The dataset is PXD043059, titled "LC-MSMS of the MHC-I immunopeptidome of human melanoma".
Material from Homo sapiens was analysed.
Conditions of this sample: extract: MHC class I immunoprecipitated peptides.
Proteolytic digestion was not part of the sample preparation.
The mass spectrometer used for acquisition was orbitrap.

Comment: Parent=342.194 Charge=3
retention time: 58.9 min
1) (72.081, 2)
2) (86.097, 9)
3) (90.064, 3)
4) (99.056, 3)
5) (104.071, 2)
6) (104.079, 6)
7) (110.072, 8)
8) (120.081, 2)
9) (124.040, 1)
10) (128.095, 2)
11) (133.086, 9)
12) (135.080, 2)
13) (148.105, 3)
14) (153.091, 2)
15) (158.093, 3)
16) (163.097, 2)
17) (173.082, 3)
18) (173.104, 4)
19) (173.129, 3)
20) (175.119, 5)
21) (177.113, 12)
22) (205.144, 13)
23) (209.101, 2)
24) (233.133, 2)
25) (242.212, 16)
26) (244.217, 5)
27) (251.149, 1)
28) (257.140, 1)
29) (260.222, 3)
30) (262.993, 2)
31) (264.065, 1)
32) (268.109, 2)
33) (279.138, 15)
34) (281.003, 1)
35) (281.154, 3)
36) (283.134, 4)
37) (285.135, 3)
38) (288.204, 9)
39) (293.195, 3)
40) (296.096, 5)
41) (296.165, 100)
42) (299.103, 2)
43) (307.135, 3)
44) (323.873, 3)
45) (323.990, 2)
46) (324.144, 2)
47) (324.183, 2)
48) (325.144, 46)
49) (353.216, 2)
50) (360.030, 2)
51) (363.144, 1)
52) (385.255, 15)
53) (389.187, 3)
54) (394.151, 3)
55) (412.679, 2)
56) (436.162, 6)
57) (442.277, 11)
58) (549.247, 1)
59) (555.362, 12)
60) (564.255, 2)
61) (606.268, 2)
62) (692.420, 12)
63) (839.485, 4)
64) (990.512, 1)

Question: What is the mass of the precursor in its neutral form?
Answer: The value is 1023.560 Da, the product of (m/z − 1.00728) and 3.

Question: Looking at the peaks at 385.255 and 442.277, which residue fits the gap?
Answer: Delta = 57.022; match: glycine (G) (residue mass 57.021).

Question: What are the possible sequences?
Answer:
1. NAFHLGPLR - firm

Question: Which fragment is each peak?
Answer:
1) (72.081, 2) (n/a)
2) (86.097, 9) (immonium L/I)
3) (90.064, 3) (n/a)
4) (99.056, 3) (n/a)
5) (104.071, 2) (n/a)
6) (104.079, 6) (n/a)
7) (110.072, 8) (immonium H)
8) (120.081, 2) (immonium F)
9) (124.040, 1) (n/a)
10) (128.095, 2) (n/a)
11) (133.086, 9) (n/a)
12) (135.080, 2) (n/a)
13) (148.105, 3) (n/a)
14) (153.091, 2) (n/a)
15) (158.093, 3) (a2)
16) (163.097, 2) (n/a)
17) (173.082, 3) (n/a)
18) (173.104, 4) (n/a)
19) (173.129, 3) (n/a)
20) (175.119, 5) (y1)
21) (177.113, 12) (n/a)
22) (205.144, 13) (n/a)
23) (209.101, 2) (n/a)
24) (233.133, 2) (n/a)
25) (242.212, 16) (n/a)
26) (244.217, 5) (n/a)
27) (251.149, 1) (n/a)
28) (257.140, 1) (n/a)
29) (260.222, 3) (n/a)
30) (262.993, 2) (n/a)
31) (264.065, 1) (n/a)
32) (268.109, 2) (n/a)
33) (279.138, 15) (n/a)
34) (281.003, 1) (n/a)
35) (281.154, 3) (n/a)
36) (283.134, 4) (n/a)
37) (285.135, 3) (n/a)
38) (288.204, 9) (y2)
39) (293.195, 3) (n/a)
40) (296.096, 5) (n/a)
41) (296.165, 100) (n/a)
42) (299.103, 2) (n/a)
43) (307.135, 3) (n/a)
44) (323.873, 3) (n/a)
45) (323.990, 2) (n/a)
46) (324.144, 2) (n/a)
47) (324.183, 2) (n/a)
48) (325.144, 46) (n/a)
49) (353.216, 2) (n/a)
50) (360.030, 2) (n/a)
51) (363.144, 1) (n/a)
52) (385.255, 15) (y3)
53) (389.187, 3) (n/a)
54) (394.151, 3) (n/a)
55) (412.679, 2) (n/a)
56) (436.162, 6) (n/a)
57) (442.277, 11) (y4)
58) (549.247, 1) (n/a)
59) (555.362, 12) (y5)
60) (564.255, 2) (n/a)
61) (606.268, 2) (n/a)
62) (692.420, 12) (y6)
63) (839.485, 4) (y7)
64) (990.512, 1) (n/a)

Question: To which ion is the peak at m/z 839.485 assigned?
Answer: m/z 839.485 = y7; the last 7 residues (FHLGPLR), charge 1+.